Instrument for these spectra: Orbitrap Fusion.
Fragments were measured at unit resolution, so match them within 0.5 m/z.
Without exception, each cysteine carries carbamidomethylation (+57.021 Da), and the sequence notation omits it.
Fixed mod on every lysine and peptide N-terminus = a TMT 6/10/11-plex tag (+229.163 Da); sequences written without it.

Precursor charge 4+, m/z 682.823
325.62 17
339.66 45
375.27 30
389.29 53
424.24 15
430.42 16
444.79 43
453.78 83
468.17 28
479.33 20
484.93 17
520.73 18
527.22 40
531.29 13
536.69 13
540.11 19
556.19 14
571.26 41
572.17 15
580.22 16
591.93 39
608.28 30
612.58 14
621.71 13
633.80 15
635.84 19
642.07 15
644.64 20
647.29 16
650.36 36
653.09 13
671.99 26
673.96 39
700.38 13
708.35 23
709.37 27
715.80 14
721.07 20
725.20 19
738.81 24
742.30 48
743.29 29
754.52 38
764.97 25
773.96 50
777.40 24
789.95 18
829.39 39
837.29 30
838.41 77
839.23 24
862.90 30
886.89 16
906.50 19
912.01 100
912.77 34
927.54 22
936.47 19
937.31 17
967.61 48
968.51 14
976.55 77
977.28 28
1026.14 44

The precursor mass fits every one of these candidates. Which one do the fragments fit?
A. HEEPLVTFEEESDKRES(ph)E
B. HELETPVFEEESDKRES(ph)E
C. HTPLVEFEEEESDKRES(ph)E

Answer: C, HTPLVEFEEEESDKRES(ph)E. Totals of matched b and y ions: 12 for A, 14 for B and 24 for C.

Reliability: 0.95
Annotation: 912.01 (y12 2+) | 453.78 (b6 2+) | 838.41 (y11 2+) | 976.55 (y13 2+) | 389.29 (b5 2+) | 773.96 (y10 2+) | 339.66 (b4 2+) | 1026.14 (y14 2+) | 527.22 (b7 2+) | 591.93 (b8 2+) | 754.52 (y16 3+) | 608.28 (y12 3+) | 468.17 (b2) | 709.37 (y9 2+) | 777.40 (b5) | 927.54 (y13-H3PO4 2+) | 721.07 (b10 2+) | 479.33 (y5 2+) | 906.50 (b6)